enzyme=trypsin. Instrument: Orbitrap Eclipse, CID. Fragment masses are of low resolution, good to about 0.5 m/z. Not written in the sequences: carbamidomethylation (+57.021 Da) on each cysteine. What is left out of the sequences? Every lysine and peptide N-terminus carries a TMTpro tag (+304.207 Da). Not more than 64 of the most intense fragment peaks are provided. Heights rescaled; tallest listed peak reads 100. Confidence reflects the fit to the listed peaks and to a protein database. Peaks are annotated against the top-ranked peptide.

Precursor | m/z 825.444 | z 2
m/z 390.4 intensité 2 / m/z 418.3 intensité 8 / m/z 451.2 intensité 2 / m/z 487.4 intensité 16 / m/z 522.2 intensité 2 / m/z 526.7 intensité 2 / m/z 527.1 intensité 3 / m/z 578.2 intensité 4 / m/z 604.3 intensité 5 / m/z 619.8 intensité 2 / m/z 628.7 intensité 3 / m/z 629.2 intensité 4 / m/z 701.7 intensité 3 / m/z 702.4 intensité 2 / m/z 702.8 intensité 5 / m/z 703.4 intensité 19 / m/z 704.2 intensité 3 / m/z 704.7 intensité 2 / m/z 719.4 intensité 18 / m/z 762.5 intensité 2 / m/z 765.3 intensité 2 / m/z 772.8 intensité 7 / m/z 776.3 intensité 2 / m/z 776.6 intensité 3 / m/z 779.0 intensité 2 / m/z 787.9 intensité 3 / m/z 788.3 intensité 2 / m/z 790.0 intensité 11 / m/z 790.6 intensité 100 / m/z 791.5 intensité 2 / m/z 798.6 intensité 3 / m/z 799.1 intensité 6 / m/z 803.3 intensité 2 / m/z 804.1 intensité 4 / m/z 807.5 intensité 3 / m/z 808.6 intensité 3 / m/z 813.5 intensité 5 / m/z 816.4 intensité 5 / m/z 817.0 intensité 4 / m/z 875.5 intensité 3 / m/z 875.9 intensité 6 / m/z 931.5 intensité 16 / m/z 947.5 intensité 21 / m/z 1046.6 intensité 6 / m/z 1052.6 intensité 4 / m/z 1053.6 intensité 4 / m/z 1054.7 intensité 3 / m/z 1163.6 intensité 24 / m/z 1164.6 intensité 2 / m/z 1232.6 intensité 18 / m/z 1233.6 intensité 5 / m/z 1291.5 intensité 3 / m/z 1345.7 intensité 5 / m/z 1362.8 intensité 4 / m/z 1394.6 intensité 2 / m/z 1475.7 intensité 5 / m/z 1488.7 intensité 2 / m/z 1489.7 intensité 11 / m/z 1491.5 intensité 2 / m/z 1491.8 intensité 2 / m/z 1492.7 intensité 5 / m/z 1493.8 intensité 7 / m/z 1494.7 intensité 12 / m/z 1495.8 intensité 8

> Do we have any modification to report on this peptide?
No modification to report.

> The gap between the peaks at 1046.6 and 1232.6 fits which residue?
Subtraction gives 186.0, which matches the residue mass of tryptophan (W) (186.1).

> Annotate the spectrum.
487.4 y4 | 703.4 y6 +TD | 931.5 y8 +LD | 1046.6 y9 +D | 1232.6 y10 +W | 418.3 b1 +L | 604.3 b2 +W | 719.4 b3 +D | 947.5 b5 +LD | 1163.6 b7 +TD | 1291.5 b8 +Q | 1362.8 b9 +A | 1475.7 b10 +I | 1345.7 b9-NH3 | 390.4 a1 | 816.4 precursor-H2O^2 | 704.2 y6 isotope | 1164.6 b7 isotope | 1233.6 y10 isotope

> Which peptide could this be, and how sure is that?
{"LWDLDTDQAIR": "confident, 99%"}